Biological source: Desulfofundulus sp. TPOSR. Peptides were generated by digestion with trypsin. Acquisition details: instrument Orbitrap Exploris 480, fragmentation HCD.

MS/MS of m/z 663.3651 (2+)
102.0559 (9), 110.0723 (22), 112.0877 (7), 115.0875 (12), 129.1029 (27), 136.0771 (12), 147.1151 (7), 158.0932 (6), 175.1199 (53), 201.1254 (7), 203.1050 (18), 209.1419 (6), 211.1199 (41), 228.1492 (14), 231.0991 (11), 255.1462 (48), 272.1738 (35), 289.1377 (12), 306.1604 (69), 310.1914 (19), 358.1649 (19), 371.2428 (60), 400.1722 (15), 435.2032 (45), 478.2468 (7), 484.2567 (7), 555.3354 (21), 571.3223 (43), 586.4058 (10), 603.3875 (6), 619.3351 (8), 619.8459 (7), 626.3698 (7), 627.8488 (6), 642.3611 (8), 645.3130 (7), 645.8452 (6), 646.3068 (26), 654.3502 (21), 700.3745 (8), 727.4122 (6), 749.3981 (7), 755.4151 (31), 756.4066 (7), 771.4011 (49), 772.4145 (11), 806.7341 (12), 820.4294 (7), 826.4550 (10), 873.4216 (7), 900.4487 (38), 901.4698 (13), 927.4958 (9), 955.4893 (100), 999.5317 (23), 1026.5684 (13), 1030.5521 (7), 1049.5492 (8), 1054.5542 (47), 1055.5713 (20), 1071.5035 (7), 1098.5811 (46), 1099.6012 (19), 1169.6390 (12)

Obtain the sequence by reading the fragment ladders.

The neutral mass is 1324.716 Da for the 2+ precursor at m/z 663.3651.

y series read C-terminus first; origin at water plus a proton (19.018):
y1 175.1199: +156.1021 = R
y2 272.1738: +97.0539 = P
y3 371.2428: +99.0690 = V
y5 571.3223: +200.0795 = possibly A + E, or C + P
y6 700.3745: +129.0522 = E
y7 771.4011: +71.0266 = A
y8 900.4487: +129.0476 = E
y9 999.5317: +99.0830 = V
y10 1098.5811: +99.0494 = V
From the last y ion up to MH+: 227.14 = possibly A + R, or L/I + N, or Q + V

b ions, from the N-terminus, starting at a proton (1.007):
b2 228.1492: +227.1419 = possibly A + R, or L/I + N, or Q + V
b 555.3354: +327.1862 = an unread stretch
b 626.3698: +71.0344 = A
b 755.4151: +129.0453 = E
b 826.4550: +71.0399 = A
b 955.4893: +129.0343 = E
b 1054.5542: +99.0649 = V
What remains between the final b ion and the whole peptide (MH+, less water)? 253.16 = possibly P + R

So far the sequence reads (227.1419 Da)VVEAEAEVPR, with masses in place of the unread parts.

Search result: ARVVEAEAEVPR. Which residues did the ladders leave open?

- AR: calculated 227.138, observed 227.1419
Whole peptide: calculated 1324.710 Da, measured 1324.716.

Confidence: 99%
Peak annotations:
102.06	E immonium
112.09	R-NH3 immonium
158.09	y1-NH3
175.12	y1
211.12	b2-NH3
228.15	b2
255.15	y2-NH3
272.17	y2
310.19	b3-NH3
371.24	y3
478.25	b9²⁺
555.34	b5
571.32	y5
619.34	y11-NH3²⁺
626.37	b6
627.85	y11²⁺
654.35	prec-H2O²⁺
700.37	y6
727.41	a7
755.42	b7
771.40	y7
826.46	b8
900.45	y8
927.50	a9
955.49	b9
999.53	y9
1026.57	a10
1054.55	b10
1098.58	y10